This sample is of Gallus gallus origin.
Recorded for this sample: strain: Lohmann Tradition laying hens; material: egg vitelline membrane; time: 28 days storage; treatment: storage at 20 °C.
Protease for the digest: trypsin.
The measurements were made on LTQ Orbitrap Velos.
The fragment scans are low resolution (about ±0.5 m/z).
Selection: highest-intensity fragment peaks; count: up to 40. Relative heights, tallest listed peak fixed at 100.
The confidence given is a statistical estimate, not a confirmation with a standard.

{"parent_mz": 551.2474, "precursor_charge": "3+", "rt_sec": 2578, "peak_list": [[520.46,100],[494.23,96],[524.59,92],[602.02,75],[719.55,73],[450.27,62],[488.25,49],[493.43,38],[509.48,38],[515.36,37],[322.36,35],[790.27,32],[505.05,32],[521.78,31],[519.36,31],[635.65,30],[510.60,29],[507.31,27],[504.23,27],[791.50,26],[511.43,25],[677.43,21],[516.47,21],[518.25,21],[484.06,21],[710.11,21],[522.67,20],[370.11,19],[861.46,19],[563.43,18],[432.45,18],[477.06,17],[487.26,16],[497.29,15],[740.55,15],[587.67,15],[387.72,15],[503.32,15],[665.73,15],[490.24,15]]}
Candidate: SQ(+0.98)GGGDDTAANNIQFR
Probability correct: 85%
Molecular formula: C66H102N22O28 | Matched intensity: 29% | Bonds covered: 8 of 15 | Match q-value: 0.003 | Protein: Vitelline membrane outer layer protein 1 (VMO1, P41366) | Residues: 114-129 | Residues the ladder does not order: S1-D6, T8-A9, F15-R16
Ions assigned:
* 602.02 = b13++
* 450.27 = y3
* 488.25 = b11++
* 322.36 = y2
* 790.27 = b9
* 677.43 = y5
* 518.25 = y9++
* 370.11 = b5-H2O
* 861.46 = b10
* 563.43 = y4
* 503.32 = b6
* 665.73 = b14++